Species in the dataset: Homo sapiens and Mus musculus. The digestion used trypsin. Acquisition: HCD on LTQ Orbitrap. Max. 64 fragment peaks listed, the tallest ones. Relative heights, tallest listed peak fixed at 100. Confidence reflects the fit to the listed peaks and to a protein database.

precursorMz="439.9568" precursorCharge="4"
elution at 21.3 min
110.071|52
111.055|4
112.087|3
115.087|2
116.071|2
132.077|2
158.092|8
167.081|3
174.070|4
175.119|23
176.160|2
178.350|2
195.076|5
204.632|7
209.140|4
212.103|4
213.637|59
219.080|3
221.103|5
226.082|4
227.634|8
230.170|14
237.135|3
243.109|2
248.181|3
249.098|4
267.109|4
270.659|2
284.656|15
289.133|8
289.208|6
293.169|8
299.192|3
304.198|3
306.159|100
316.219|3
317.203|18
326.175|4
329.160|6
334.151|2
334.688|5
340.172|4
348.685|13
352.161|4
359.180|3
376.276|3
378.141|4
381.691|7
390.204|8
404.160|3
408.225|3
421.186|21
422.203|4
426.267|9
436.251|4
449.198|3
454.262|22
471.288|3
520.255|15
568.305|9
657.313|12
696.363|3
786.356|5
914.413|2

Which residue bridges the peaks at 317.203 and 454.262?
Observed 137.059, residue mass 137.059, matched to histidine (H).

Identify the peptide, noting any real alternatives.
  [TMT6plex]-SHNQM[Oxidation]QEHVDMR, confident

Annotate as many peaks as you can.
110.071 (Imm-H), 112.087 (Imm-R-NH3), 158.092 (y1-NH3), 175.119 (y1), 209.140 (int(HV-CO)), 227.634 (b2²⁺), 230.170 (whole tag), 237.135 (int(HV)), 243.109 (int(NQ)), 249.098 (int(EH-H2O)), 267.109 (int(EH)), 284.656 (b3²⁺), 289.133 (y2-NH3), 289.208 (a1), 306.159 (y2), 317.203 (b1), 329.160 (y5²⁺), 340.172 (b4-NH3²⁺), 348.685 (b4²⁺), 352.161 (int(HVD)), 404.160 (y3-NH3), 421.186 (y3), 422.203 (b5²⁺), 426.267 (a2), 436.251 (b2-H2O), 449.198 (y7-NH3²⁺), 454.262 (b2), 520.255 (y4), 568.305 (b3), 657.313 (y5), 696.363 (b4), 786.356 (y6), 914.413 (y7)

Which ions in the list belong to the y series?
y1, y2, y3, y4, y5, y6 and y7.

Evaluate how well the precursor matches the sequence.
Against the calculated m/z of 439.9569, the error is -0.2 ppm.

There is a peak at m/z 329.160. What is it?
The peak at m/z 329.160 belongs to y5²⁺, i.e. the last 5 residues (HVDMR), charge 2+.